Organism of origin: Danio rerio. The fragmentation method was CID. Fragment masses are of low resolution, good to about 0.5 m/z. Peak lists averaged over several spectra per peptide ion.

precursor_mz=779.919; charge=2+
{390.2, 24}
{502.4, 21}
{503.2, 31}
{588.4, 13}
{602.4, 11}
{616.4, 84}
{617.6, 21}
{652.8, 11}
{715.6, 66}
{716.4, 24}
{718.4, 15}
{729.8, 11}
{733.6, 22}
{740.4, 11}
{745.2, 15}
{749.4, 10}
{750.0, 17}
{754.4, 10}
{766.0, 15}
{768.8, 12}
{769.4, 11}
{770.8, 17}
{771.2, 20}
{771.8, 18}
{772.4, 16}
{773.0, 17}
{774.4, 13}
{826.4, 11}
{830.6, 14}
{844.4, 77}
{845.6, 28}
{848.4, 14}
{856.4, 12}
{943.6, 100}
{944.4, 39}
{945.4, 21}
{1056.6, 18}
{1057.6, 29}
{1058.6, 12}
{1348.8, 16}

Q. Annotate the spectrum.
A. {"y4": 502.4, "b4": 503.2, "a5": 588.4, "y5 or b5": 616.4, "y6": 715.6, "y6 isotope": 716.4, "prec-18^2": 771.2, "y7-18 or b7-18": 826.4, "y7": 844.4, "y7 isotope": 845.6, "y8": 943.6, "y8 isotope": 944.4, "y9": 1056.6, "b9": 1057.6, "b9 isotope": 1058.6, "y11": 1348.8}

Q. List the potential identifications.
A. LPYEIVEVNPVMR
Match probability: 99%

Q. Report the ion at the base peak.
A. The annotation at m/z 943.6 is y8, which stands for the last 8 residues (VEVNPVMR), charge 1+.

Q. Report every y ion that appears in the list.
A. y4, y6, y7, y8, y9 and y11.

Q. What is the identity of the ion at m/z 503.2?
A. m/z 503.2 is b4: the first 4 residues (LPYE), charge 1+.

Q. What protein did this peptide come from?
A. Prostaglandin E synthase 2 (ptges2, Q7ZUC7), residues 130 to 142.